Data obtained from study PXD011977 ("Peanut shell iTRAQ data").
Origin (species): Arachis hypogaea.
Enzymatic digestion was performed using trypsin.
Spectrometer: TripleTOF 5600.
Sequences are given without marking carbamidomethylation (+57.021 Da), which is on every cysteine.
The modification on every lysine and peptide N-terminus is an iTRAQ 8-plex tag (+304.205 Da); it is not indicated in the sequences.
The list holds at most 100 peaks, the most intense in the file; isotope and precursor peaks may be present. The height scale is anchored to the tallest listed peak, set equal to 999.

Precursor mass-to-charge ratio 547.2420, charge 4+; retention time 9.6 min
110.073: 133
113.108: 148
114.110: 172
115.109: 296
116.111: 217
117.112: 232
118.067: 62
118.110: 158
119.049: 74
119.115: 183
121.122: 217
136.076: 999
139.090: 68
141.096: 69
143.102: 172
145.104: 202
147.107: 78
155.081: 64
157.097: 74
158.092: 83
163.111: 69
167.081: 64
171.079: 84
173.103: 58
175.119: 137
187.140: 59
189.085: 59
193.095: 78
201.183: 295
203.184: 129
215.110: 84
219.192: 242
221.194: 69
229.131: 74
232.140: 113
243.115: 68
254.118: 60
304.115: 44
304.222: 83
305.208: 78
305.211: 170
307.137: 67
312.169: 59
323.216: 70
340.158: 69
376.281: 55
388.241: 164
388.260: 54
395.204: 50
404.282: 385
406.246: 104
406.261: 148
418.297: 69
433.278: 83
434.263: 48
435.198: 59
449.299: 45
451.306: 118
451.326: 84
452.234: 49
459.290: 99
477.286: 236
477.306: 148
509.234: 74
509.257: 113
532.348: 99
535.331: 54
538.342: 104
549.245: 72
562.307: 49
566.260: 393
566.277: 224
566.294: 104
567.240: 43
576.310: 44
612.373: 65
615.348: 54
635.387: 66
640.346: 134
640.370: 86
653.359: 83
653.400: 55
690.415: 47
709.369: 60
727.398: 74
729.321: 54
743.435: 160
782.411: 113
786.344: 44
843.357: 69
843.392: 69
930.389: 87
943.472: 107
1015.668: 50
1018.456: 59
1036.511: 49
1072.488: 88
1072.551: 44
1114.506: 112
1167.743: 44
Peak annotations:
| m/z | ion |
|---|---|
| 175.12 | y1 +R |
| 232.14 | y2 +G |
| 395.20 | y3 +Y |
| 452.23 | y4 +G |
| 509.26 | y5 +G |
| 566.26 | y6 +G |
| 729.32 | y7 +Y |
| 786.34 | y8 +G |
| 843.39 | y9 +G |
| 930.39 | y10 +S |
| 1114.51 | y12 +PS |
| 406.26 | b1 +T |
| 477.31 | b2 +A |
| 640.37 | b3 +Y |
| 727.40 | b4 +S |
| 943.47 | b6 +TD |
| 158.09 | y1-NH3 |
| 215.11 | y2-NH3 |
| 435.20 | y4-NH3 |
| 549.25 | y6-NH3 |
| 459.29 | b2-H2O |
| 709.37 | b4-H2O |
| 449.30 | a2 |
| 612.37 | a3 |
| 304.12 | int STD |
| 136.08 | immonium Y |
| 305.21 | intact tag |
| 113.11 | tag reporter |
| 114.11 | tag reporter |
| 115.11 | tag reporter |
| 116.11 | tag reporter |
| 117.11 | tag reporter |
| 118.11 | tag reporter |
| 119.12 | tag reporter |
| 121.12 | tag reporter |
Interpretation: TAYSTDEPSSGGYGGGYGR
Confidence: 99%
Formula: C86[13C]7H136N25[15N]O35 | Monoisotopic mass: 2184.9867 Da | Precursor error: -21.8 ppm | Intensity explained: 46% | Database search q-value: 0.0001 | Order not fixed by the main ion series: T5-D6, P8-S9